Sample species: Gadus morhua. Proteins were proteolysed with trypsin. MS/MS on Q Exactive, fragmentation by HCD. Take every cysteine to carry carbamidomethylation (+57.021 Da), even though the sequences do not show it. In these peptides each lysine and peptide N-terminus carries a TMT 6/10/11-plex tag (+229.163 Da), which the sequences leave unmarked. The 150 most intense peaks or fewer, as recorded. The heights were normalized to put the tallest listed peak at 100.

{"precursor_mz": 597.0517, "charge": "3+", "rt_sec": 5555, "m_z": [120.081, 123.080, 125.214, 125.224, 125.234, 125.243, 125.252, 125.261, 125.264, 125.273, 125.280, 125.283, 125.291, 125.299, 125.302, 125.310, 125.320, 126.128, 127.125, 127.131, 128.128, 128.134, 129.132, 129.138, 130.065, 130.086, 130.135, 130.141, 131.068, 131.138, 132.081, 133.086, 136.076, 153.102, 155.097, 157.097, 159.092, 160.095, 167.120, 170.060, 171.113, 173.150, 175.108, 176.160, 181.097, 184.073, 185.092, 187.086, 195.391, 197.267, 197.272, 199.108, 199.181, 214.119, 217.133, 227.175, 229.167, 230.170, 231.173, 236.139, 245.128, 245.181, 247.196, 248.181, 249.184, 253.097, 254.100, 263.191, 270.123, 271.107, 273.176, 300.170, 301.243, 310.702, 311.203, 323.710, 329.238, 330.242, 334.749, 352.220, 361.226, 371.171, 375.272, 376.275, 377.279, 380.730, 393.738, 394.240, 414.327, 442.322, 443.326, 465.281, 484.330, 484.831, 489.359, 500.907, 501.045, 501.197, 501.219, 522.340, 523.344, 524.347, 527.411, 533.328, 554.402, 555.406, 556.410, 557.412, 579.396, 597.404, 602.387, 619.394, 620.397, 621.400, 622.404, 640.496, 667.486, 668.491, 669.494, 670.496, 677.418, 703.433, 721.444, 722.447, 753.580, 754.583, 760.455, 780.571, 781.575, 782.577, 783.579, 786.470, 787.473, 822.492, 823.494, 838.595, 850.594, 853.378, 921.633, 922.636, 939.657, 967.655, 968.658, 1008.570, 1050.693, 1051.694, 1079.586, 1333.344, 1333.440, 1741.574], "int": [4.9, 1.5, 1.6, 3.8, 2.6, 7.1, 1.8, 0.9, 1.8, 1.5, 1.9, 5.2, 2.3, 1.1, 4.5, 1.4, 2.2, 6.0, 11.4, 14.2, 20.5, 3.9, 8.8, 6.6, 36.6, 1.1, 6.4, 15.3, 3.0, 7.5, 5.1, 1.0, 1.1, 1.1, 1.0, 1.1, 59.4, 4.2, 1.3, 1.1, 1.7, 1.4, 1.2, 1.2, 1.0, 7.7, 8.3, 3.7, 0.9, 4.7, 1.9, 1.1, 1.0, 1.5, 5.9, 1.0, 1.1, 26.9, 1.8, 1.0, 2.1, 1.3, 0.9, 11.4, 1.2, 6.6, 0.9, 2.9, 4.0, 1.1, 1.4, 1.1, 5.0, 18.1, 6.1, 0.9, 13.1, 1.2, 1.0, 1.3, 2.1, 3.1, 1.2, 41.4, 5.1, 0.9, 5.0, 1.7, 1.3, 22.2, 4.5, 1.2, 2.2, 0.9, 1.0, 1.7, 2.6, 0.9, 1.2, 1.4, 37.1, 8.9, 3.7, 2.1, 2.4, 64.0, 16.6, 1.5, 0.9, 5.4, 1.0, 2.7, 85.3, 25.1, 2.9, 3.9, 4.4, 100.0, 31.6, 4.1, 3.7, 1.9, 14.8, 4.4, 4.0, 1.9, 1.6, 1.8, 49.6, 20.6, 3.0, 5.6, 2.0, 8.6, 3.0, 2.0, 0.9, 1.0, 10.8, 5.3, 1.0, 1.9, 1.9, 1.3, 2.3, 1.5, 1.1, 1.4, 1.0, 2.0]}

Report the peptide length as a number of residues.
Length: 11 residues.

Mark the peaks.
376.275 y1+ +K | 523.344 y2+ +F | 620.397 y3+ +P | 310.702 y3++ | 721.444 y4+ +T | 361.226 y4++ | 822.492 y5+ +T | 1008.570 y6+ +W | 329.238 b1+ +V | 442.322 b2+ +L | 555.406 b3+ +L | 668.491 b4+ +L | 781.575 b5+ +I | 967.655 b6+ +W | 602.387 y3-H2O+ | 703.433 y4-H2O+ | 352.220 y4-H2O++ | 1050.693 b7-H2O+ | 301.243 a1+ | 414.327 a2+ | 527.411 a3+ | 640.496 a4+ | 753.580 a5+ | 939.657 a6+ | 171.113 int TP-CO | 181.097 int TP-H2O | 199.108 int TP | 199.181 int LL-CO | 217.133 int PF-CO | 227.175 int LL | 245.128 int PF | 300.170 int IW | 120.081 imm(F) | 159.092 imm(W) | 230.170 whole tag | 126.128 reporter | 127.125 reporter | 127.131 reporter | 128.128 reporter | 128.134 reporter | 129.132 reporter | 129.138 reporter | 130.135 reporter | 130.141 reporter | 131.138 reporter | 160.095 imm(W) M+1 | 231.173 whole tag M+1 | 311.203 y3++ M+1 | 330.242 b1+ M+1 | 377.279 y1+ M+1 | 443.326 b2+ M+1 | 524.347 y2+ M+1 | 556.410 b3+ M+1 | 557.412 b3+ M+2 | 621.400 y3+ M+1 | 622.404 y3+ M+2 | 669.494 b4+ M+1 | 670.496 b4+ M+2 | 722.447 y4+ M+1 | 754.583 a5+ M+1 | 782.577 b5+ M+1 | 783.579 b5+ M+2 | 823.494 y5+ M+1 | 968.658 b6+ M+1 | 1051.694 b7-H2O+ M+1

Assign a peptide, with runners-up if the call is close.
VLLLIWTTPFK
Reliability: 99%